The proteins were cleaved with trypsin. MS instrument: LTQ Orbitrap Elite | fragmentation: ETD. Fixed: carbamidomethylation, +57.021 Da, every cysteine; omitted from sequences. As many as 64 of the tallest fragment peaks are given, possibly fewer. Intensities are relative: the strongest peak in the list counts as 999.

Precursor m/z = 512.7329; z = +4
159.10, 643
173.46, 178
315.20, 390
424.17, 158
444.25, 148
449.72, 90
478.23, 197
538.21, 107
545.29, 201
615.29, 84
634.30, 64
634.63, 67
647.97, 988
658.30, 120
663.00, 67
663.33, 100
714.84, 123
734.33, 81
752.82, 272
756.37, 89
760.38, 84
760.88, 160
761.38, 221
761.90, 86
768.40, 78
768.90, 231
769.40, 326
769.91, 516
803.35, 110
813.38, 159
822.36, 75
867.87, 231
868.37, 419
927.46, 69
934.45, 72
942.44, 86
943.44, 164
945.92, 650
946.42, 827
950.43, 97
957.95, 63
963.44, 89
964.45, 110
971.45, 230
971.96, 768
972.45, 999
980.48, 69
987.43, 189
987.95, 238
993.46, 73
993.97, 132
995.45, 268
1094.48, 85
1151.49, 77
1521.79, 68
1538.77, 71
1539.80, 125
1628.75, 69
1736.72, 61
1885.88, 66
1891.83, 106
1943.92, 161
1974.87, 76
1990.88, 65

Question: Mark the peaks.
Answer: [(159.10, "z1"), (315.20, "z2"), (444.25, "z3"), (545.29, "z4"), (449.72, "z7^2+"), (478.23, "z8^2+"), (658.30, "z11^2+"), (756.37, "z13^2+"), (813.38, "z14^2+"), (424.17, "c3"), (538.21, "c4"), (734.33, "c6"), (934.45, "c8"), (1094.48, "c9"), (1151.49, "c10"), (752.82, "c13^2+"), (803.35, "c14^2+"), (867.87, "c15^2+"), (945.92, "c16^2+"), (868.37, "c15^2+ isotope"), (946.42, "c16^2+ isotope")]

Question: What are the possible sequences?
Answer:
1. CVM[+15.9949]NVPSLCGTDHTERR [firm, 99%]

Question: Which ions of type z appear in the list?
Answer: z1, z2, z3, z4, z7, z8, z11, z13 and z14.